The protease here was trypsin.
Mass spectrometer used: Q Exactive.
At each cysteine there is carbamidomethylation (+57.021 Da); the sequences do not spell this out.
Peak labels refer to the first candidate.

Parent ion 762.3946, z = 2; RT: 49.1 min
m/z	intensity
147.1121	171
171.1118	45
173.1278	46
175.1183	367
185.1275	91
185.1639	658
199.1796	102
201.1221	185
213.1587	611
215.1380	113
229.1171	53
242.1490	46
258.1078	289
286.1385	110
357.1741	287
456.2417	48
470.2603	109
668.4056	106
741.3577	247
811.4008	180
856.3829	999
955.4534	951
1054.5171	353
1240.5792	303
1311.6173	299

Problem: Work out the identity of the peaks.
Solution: y(1) +K 147.1121; y(7) 741.3577; y(8) +D 856.3829; y(9) +V 955.4534; y(10) +V 1054.5171; y(12) +GE 1240.5792; y(13) +A 1311.6173; b(2) +VL 213.1587; b(5) +AGE 470.2603; y(2)-NH3 201.1221; a(2) 185.1639; internal-LA 185.1275; internal-EV 229.1171; internal-LAG 242.1490; internal-AGE 258.1078; internal-GEV 286.1385; internal-AGEV 357.1741

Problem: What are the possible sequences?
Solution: VLAGEVVDGTFMSAK
Assignment confidence: 0.99
Not ruled out: none in contention